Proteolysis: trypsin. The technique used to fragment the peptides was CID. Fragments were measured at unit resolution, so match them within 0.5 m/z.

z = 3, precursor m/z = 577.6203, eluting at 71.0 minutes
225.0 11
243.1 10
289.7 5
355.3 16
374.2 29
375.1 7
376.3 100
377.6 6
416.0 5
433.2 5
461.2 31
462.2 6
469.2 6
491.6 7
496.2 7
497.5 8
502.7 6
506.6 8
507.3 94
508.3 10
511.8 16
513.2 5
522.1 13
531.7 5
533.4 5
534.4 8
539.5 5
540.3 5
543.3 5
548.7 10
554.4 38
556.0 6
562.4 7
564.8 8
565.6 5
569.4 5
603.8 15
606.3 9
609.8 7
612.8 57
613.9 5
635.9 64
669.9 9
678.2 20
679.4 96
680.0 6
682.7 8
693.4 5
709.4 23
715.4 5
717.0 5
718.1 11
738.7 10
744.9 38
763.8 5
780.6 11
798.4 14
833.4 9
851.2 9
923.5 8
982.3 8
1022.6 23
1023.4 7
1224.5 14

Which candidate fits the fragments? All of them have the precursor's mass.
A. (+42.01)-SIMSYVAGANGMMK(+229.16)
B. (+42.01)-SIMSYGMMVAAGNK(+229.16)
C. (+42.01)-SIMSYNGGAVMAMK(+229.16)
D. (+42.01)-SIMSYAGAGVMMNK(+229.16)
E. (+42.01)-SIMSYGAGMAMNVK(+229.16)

C, sequence (+42.01)-SIMSYNGGAVMAMK(+229.16).

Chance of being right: 0.99
Fragment assignments:
376.3,y1
507.3,y2
289.7,y3^2+
709.4,y4
355.3,y4^2+
497.5,y8^2+
554.4,y9^2+
635.9,y10^2+
679.4,y11^2+
744.9,y12^2+
243.1,b2
374.2,b3
461.2,b4
923.5,b9
511.8,b10^2+
1224.5,b12
612.8,b12^2+
678.2,b13^2+
225.0,b2-H2O
606.3,b5-H2O
603.8,b12-H2O^2+
433.2,a4
375.1,b3 iso1
508.3,y2 iso1